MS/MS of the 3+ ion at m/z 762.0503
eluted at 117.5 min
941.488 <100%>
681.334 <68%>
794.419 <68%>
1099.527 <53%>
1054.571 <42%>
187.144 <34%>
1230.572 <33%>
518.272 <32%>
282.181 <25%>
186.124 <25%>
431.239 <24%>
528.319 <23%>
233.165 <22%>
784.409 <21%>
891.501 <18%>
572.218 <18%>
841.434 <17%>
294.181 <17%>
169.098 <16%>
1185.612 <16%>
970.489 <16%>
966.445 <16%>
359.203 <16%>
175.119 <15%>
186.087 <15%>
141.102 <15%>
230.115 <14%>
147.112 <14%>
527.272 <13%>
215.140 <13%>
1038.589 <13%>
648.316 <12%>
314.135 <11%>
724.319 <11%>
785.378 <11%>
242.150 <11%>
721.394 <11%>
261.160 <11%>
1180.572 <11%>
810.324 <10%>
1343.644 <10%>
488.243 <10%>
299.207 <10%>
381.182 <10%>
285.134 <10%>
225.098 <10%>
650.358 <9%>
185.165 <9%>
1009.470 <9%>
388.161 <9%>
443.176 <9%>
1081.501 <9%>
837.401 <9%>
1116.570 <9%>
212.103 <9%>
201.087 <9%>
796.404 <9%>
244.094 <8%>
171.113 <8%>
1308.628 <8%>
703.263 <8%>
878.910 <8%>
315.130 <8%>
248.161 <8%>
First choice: (cam)-LKTQPTDEEMLFIYSHFK
Confidence in the match: uncertain, 50%
Other candidates: LK(cam)TQPTDEEMLFIYSHFK (outside chance, 35%); none of these (outside chance, 15%)
Too few site-determining ions to place the modification firmly.
Protein: Acyl-CoA-binding protein (Dbi, P11030); Position in protein: 16-33; Protein's organism: Rattus norvegicus
Marked peaks for the leading candidate: 141.102 -> b2-H2O++; 147.112 -> y1; 171.113 -> b1; 212.103 -> int(TQ-H2O); 225.098 -> int(SH); 230.115 -> int(TQ); 233.165 -> int(LF-CO); 261.160 -> int(LF); 282.181 -> b2-NH3; 285.134 -> int(HF); 294.181 -> y2; 299.207 -> b2; 314.135 -> int(PTD); 388.161 -> int(YSH); 431.239 -> y3; 443.176 -> int(PTDE); 518.272 -> y4; 528.319 -> b4; 572.218 -> int(PTDEE); 681.334 -> y5; 703.263 -> int(PTDEEM); 794.419 -> y6; 841.434 -> b7; 878.910 -> y14++; 941.488 -> y7; 970.489 -> b8; 1054.571 -> y8; 1099.527 -> b9; 1185.612 -> y9; 1230.572 -> b10; 1343.644 -> b11

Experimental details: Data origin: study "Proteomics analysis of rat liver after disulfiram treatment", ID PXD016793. This sample is of Rattus norvegicus origin. The study asks how long-term dietary disulfiram changes the liver proteome in relation to its anti-obesity effects. Male Sprague-Dawley rats were fed standard diet alone or supplemented with a low or high dose of disulfiram for 12 weeks (8 per group). Livers were analysed by label-free proteomics. Sample conditions: strain: Sprague-Dawley; material: liver; treatment: disulfiram; dose: 100 mg/kg body weight; medium: standard diet; time: 12 weeks. Protease: trypsin. Acquisition: HCD on Q Exactive.